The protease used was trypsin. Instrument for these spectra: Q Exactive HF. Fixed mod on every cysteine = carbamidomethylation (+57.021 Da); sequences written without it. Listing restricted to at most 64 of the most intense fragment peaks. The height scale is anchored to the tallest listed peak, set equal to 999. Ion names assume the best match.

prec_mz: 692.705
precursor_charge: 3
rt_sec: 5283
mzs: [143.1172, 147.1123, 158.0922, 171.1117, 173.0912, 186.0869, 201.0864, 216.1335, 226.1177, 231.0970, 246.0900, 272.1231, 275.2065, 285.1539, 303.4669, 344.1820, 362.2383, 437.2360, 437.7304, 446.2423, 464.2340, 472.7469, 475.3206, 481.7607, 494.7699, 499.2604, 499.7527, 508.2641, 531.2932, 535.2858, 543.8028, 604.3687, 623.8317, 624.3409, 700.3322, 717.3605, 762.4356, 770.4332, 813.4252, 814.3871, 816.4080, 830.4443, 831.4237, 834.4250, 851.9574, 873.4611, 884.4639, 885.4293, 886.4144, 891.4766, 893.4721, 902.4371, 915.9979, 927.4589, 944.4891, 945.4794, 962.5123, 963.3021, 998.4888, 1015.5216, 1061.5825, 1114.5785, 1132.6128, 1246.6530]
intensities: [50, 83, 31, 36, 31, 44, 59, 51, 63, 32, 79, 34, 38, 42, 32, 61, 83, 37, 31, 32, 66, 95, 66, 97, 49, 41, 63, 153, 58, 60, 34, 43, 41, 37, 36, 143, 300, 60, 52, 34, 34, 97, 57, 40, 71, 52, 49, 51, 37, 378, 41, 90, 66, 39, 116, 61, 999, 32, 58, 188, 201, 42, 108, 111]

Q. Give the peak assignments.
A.
  147.1123 y1 +K
  275.2065 y2 +K
  362.2383 y3 +S
  475.3206 y4 +L
  604.3687 y5 +E
  762.4356 y7 +AS
  891.4766 y8 +E
  446.2423 y8++
  962.5123 y9 +A
  481.7607 y9++
  1061.5825 y10 +V
  531.2932 y10++
  1132.6128 y11 +A
  1246.6530 y12 +N
  623.8317 y12++
  851.9574 y16++
  915.9979 y17++ +K
  246.0900 b2 +MN
  717.3605 b6
  830.4443 b7 +I
  944.4891 b8 +N
  472.7469 b8++
  1015.5216 b9 +A
  508.2641 b9++
  1114.5785 b10 +V
  873.4611 y8-H2O
  437.2360 y8-H2O++
  437.7304 y8-NH3++
  945.4794 y9-NH3
  700.3322 b6-NH3
  813.4252 b7-NH3
  927.4589 b8-NH3
  464.2340 b8-NH3++
  998.4888 b9-NH3
  499.2604 b9-H2O++
  499.7527 b9-NH3++
  143.1172 int(AV-CO)
  158.0922 int(NA-CO)
  171.1117 int(AV)
  173.0912 int(AE-CO)
  186.0869 int(NA)
  201.0864 int(AE)
  216.1335 int(SK)
  231.0970 int(TE)
  272.1231 int(AEA)
  285.1539 int(NAV)
  344.1820 int(TEL)

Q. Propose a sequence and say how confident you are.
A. MNKTELINAVAEASELSKK
Confidence in the match: firm

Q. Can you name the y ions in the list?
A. y1, y2, y3, y4, y5, y7, y8, y9, y10, y11, y12, y16 and y17.